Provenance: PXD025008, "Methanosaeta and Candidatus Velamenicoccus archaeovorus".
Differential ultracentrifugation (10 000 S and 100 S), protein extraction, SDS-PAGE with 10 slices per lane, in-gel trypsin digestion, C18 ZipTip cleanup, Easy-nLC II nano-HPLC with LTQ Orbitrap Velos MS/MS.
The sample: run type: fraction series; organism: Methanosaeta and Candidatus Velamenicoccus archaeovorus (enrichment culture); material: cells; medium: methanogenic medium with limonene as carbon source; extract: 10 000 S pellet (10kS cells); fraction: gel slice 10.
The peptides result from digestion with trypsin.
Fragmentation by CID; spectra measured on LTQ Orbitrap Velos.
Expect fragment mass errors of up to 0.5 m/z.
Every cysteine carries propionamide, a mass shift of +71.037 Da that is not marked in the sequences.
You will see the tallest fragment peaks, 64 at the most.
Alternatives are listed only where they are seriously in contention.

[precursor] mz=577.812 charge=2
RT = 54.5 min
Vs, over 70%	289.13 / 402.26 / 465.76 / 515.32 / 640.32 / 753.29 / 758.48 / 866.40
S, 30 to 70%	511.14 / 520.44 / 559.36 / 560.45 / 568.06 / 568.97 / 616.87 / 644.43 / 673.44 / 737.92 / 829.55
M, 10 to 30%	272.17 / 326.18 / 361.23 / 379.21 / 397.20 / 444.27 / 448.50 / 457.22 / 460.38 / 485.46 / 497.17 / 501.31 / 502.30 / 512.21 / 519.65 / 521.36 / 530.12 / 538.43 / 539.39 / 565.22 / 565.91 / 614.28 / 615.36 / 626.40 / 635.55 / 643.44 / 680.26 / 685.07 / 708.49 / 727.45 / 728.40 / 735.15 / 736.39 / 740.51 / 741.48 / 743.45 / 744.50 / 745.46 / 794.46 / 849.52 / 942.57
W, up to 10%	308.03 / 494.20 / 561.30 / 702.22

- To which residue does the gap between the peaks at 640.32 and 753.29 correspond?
  For a gap of 112.97, the match is leucine or isoleucine (L/I), with residue mass 113.08.

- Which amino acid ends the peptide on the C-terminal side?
  Arginine, symbol R.

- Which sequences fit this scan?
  {"(pyro)-QITANELLNR": "99%"}

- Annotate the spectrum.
  289.13 = y(2)+, 402.26 = y(3)+, 515.32 = y(4)+, 644.43 = y(5)+, 758.48 = y(6)+, 829.55 = y(7)+, 465.76 = y(8)++, 326.18 = b(3)+, 397.20 = b(4)+, 511.14 = b(5)+, 640.32 = b(6)+, 753.29 = b(7)+, 866.40 = b(8)+, 272.17 = y(2)-NH3+, 626.40 = y(5)-H2O+, 308.03 = b(3)-H2O+, 379.21 = b(4)-H2O+, 494.20 = b(5)-NH3+, 736.39 = b(7)-NH3+, 849.52 = b(8)-NH3+, 568.97 = prec-H2O++, 512.21 = b(5)+ isotope

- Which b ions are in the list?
  b3, b4, b5, b6, b7 and b8.

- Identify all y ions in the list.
  y2, y3, y4, y5, y6, y7 and y8.

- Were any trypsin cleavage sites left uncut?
  Count: 0.